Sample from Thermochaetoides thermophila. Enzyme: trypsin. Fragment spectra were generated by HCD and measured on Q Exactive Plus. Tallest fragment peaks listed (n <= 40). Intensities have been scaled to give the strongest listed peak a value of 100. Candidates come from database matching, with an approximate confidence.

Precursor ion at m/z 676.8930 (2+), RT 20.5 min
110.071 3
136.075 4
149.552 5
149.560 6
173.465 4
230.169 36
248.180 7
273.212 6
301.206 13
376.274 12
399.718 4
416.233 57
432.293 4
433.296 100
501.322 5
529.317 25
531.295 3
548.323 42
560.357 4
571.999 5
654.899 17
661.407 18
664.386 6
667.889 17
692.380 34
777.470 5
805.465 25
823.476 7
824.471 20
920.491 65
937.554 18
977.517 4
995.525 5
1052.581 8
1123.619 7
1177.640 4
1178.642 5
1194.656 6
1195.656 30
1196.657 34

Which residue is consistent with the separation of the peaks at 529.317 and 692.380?
The gap comes to 163.063. The residue that fits is tyrosine (Y), residue mass 163.063.

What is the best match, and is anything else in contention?
[TMT6plex]-ADIYLN[Deamidated]GK[TMT6plex], confident, 99%

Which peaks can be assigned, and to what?
433.30 = y(2), 920.49 = b(6), 416.23 = b(2), 548.32 = y(3), 230.17 = tag ion, 692.38 = b(4), 529.32 = b(3), 805.47 = b(5), 824.47 = y(5), 661.41 = y(4), 937.55 = y(6), 667.89 = p-H2O^2, 301.21 = b(1), 376.27 = y(1), 1052.58 = y(7), 664.39 = a(4), 273.21 = a(1), 777.47 = a(5), 501.32 = a(3), 136.08 = Y immonium, 977.52 = b(7), 531.30 = y(3)-NH3